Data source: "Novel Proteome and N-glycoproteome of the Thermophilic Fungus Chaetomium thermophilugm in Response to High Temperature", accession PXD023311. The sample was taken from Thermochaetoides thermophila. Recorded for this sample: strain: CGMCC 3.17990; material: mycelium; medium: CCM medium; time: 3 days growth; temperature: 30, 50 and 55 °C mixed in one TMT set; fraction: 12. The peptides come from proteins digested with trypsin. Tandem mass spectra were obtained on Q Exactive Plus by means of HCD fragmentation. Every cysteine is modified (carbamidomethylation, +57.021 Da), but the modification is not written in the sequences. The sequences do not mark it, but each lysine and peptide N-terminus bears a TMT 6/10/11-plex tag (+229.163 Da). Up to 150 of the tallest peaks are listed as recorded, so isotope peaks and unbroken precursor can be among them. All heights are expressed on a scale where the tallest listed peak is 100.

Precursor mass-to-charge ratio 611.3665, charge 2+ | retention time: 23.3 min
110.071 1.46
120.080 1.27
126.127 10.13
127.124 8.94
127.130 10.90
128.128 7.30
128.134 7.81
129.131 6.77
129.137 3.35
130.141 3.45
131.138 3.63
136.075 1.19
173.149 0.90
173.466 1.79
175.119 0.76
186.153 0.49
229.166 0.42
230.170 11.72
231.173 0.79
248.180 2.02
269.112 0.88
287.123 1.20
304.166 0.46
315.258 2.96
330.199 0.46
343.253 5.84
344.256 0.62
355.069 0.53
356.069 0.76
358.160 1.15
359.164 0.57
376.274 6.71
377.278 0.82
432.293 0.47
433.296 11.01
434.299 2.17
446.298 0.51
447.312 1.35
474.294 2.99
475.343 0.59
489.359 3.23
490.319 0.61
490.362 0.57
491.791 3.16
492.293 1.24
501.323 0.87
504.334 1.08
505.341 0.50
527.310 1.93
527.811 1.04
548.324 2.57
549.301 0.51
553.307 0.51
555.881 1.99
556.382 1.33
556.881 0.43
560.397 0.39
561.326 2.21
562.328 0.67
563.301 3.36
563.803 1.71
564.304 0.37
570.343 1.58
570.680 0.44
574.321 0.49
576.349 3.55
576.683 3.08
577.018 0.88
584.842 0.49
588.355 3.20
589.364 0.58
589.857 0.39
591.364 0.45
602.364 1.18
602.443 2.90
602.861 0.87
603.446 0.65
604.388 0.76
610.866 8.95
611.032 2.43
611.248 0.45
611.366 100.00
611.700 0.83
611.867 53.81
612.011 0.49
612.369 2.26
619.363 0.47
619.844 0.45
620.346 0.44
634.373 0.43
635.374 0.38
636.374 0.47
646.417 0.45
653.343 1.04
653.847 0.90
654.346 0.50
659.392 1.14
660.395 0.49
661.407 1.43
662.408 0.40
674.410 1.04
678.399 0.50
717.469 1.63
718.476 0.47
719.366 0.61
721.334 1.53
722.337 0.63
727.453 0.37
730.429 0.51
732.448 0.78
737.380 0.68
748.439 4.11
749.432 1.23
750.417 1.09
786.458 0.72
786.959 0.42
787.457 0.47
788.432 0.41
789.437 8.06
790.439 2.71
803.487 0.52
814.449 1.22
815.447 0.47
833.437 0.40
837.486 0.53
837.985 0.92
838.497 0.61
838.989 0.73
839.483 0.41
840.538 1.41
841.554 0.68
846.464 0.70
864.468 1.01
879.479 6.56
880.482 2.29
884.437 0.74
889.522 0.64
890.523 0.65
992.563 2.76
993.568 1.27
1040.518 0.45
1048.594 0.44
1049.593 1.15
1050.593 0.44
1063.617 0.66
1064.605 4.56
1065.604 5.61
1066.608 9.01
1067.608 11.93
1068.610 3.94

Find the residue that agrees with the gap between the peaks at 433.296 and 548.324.
The spacing comes out at 115.028. That corresponds to aspartate (D), residue mass 115.027.

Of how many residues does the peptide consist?
Peptide length = 7 residues.

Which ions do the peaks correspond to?
126.127 [reporter], 127.124 [reporter], 127.130 [reporter], 128.128 [reporter], 128.134 [reporter], 129.131 [reporter], 129.137 [reporter], 130.141 [reporter], 131.138 [reporter], 230.170 [intact tag], 231.173 [intact tag isotope], 315.258 [a1], 343.253 [b1], 344.256 [b1 isotope], 376.274 [y1], 377.278 [y1 isotope], 433.296 [y2], 434.299 [y2 isotope], 446.298 [a2], 474.294 [b2], 548.324 [y3], 561.326 [b3], 562.328 [b3 isotope], 602.364 [prec-H2O^2], 602.861 [prec-H2O^2 isotope], 611.366 [prec^2], 611.867 [prec^2 isotope], 612.369 [prec^2 2nd isotope], 646.417 [a4], 661.407 [y4], 662.408 [y4 isotope], 674.410 [b4], 730.429 [y5-H2O], 748.439 [y5], 789.437 [b5], 790.439 [b5 isotope], 846.464 [b6], 879.479 [y6], 880.482 [y6 isotope]

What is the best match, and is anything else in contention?
LMSLDGK
Posterior probability: 0.99